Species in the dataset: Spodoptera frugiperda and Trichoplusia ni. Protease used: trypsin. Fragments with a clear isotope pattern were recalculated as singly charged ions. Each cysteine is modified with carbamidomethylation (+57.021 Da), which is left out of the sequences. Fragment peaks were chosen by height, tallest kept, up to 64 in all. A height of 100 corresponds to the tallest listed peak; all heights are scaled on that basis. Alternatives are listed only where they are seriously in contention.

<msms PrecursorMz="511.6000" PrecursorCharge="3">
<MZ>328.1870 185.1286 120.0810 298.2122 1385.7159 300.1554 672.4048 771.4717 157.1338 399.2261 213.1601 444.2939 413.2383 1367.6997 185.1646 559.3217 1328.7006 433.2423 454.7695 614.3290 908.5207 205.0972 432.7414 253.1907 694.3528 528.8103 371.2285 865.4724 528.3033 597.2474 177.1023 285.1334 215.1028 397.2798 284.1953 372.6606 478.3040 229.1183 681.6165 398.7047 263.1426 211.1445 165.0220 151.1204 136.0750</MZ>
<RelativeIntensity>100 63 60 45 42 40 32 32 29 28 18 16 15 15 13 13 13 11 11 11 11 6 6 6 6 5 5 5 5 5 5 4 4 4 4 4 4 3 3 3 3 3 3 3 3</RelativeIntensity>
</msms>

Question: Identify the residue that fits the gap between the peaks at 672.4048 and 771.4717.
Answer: The step is 99.0669; valine (V) has residue mass 99.0684 and matches it.

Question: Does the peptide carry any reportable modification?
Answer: Yes. On the peptide: deamidation on N10.

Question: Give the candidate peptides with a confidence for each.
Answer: FGTGDFHVIN[Deamidated]GVLR (99%)

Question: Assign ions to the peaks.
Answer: immonium F (120.0810); a2 (177.1023); int(VI-CO) (185.1646); b2 (205.0972); int(VI) (213.1601); int(IN[Deamidated]) (229.1183); int(FH) (285.1334); int(VIN[Deamidated]) (328.1870); b7-H2O++ (372.6606); y4 (444.2939); y8++ (454.7695); y9++ (528.3033); y5 (559.3217); y11++ (614.3290); y6 (672.4048); y7 (771.4717); y12 (1328.7006); y13-H2O (1367.6997); y13 (1385.7159)

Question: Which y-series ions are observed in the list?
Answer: y4, y5, y6, y7, y8, y9, y11, y12 and y13.

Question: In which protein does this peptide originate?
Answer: Exportin-2 (LOC113494292, A0A7E5VJ98, Trichoplusia ni), residues 139 to 152.

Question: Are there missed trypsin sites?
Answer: No missed cleavages.